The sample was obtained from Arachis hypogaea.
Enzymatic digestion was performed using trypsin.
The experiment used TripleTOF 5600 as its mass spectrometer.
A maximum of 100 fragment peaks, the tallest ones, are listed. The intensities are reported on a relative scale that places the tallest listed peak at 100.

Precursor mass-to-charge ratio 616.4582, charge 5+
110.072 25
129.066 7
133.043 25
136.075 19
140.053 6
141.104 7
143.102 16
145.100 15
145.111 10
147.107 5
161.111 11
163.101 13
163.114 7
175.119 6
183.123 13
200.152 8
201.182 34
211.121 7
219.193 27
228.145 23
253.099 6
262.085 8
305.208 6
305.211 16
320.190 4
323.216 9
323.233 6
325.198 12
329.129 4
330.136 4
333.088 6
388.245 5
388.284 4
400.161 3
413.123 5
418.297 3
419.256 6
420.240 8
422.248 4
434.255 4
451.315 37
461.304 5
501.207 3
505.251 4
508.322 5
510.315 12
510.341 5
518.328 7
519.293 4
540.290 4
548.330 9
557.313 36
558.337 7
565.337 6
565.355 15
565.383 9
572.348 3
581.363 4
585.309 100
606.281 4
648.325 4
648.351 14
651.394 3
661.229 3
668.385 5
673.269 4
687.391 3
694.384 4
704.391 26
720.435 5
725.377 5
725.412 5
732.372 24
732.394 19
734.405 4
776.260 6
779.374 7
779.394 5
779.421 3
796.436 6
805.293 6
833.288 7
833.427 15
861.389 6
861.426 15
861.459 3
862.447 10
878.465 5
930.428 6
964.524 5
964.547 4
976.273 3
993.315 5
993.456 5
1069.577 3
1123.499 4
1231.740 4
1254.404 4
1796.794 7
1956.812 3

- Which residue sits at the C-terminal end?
  It is lysine (K).

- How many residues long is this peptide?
  Peptide length = 23 residues.

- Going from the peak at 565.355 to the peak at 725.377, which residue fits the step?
  The peaks are 160.022 apart, matching cysteine (C) with carbamidomethylation with residue mass 160.031.

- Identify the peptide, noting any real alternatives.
  * RAPPYFEC[Carbamidomethyl]TC[Carbamidomethyl]GDTFDHC[Carbamidomethyl]PAAC[Carbamidomethyl]NK[iTRAQ8plex] (confidence 99%)

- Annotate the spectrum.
  b5 (585.309), y1 (451.315), a5 (557.313), a6 (704.391), H immonium (110.072), C(cam) immonium (133.043), b6 (732.372), b2 (228.145), Y immonium (136.075), tag ion (305.211), y2 (565.355), a7 (833.427), b7 (861.426), b3 2+ (163.101), b3 (325.198), y2-NH3 (548.330), a2 (200.152), y13 (1796.794), b2-NH3 (211.121), int. C[Carbamidomethyl]GD (333.088), y12-H2O 2+ (861.389), y4 (796.436), y4-NH3 (779.394), int. DHC[Carbamidomethyl] (413.123), y3 (725.377), y6 (964.524), int. C[Carbamidomethyl]PA (329.129), b4 (422.248), int. TFDH (501.207), y14 (1956.812), int. FDH (400.161)

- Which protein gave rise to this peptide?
  Bowman-Birk type proteinase inhibitor B-II (P01067), residues 14 to 36.

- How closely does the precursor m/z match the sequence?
  Theoretical m/z = 616.4712, thus error = -21.1 ppm.